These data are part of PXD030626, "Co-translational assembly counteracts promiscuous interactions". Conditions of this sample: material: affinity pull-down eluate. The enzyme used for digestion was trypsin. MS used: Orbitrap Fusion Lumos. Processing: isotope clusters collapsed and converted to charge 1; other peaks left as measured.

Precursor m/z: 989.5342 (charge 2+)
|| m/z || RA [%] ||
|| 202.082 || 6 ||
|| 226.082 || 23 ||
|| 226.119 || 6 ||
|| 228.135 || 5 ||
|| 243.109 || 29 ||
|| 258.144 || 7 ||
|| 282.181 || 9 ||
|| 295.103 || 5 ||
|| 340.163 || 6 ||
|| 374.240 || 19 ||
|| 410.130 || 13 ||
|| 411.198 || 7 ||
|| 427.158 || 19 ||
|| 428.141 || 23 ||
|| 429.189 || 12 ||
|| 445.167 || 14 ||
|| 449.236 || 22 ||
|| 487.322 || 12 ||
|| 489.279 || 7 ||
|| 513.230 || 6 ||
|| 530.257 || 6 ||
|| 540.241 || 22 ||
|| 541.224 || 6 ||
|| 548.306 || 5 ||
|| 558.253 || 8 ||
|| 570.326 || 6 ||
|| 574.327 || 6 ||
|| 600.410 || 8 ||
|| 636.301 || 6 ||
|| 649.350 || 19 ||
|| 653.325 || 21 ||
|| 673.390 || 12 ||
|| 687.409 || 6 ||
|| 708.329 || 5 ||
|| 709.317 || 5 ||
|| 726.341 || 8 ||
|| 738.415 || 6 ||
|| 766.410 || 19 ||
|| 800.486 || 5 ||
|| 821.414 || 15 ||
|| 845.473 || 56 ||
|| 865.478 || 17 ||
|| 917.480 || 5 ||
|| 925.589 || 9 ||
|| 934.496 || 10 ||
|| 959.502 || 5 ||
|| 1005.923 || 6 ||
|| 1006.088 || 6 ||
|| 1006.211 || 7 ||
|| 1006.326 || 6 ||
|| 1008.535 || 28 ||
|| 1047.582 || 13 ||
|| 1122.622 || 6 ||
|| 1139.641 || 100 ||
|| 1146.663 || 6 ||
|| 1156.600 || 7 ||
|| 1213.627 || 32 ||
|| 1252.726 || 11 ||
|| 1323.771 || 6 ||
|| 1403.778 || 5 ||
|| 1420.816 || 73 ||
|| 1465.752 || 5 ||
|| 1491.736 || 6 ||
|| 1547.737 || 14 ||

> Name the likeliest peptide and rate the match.
QNSDLPALPQNAELIVQK
Estimated probability: 99%
Runners-up: none in contention

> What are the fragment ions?
1139.641 y10 | 1420.816 y13 | 243.109 b2 | 428.141 b4-NH3 | 226.082 b2-NH3 | 540.241 b5-H2O | 653.325 internal-PQNAEL | 427.158 b4-H2O | 374.240 y3 | 821.414 b8-H2O | 445.167 b4 | 487.322 y4 | 1252.726 y11 | 282.181 internal-LPA | 558.253 b5 | 726.341 b7 | 600.410 y5 | 411.198 internal-PQNA | 258.144 y2-NH3 | 1122.622 y10-NH3 | 570.326 y10(2+) | 202.082 internal-NS | 226.119 internal-PQ | 1323.771 y12 | 541.224 b5-NH3 | 530.257 a5 | 340.163 internal-PQN | 1491.736 b14 | 800.486 y7 | 228.135 internal-VQ | 708.329 b7-H2O | 1403.778 y13-NH3 | 709.317 b7-NH3